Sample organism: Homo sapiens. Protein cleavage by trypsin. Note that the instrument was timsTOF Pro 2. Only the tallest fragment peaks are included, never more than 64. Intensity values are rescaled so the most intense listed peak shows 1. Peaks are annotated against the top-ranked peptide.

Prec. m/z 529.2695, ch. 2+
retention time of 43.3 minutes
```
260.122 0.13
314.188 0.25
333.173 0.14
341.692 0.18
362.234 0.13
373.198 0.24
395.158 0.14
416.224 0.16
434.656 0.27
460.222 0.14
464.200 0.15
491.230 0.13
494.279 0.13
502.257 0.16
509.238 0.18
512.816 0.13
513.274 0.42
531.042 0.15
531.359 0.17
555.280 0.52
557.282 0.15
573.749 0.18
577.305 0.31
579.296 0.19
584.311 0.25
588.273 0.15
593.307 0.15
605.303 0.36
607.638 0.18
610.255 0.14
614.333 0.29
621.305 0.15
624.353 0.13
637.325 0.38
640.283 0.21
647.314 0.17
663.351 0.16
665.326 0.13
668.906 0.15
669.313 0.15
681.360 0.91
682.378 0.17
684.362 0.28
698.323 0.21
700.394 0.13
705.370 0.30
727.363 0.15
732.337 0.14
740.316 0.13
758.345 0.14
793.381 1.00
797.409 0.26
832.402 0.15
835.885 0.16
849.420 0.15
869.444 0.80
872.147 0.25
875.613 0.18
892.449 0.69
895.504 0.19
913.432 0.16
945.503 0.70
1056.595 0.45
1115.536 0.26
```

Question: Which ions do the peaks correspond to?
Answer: [(260.12, "b3+"), (502.26, "b5+"), (637.33, "a6+"), (647.31, "b6-H2O+"), (665.33, "b6+"), (684.36, "y5+"), (793.38, "b7+"), (869.44, "y7+"), (892.45, "b8+")]

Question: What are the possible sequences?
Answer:
* STANKYQVF - 0.99

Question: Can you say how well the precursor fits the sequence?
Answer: The deviation from the calculated m/z of 529.2693 is +0.4 ppm.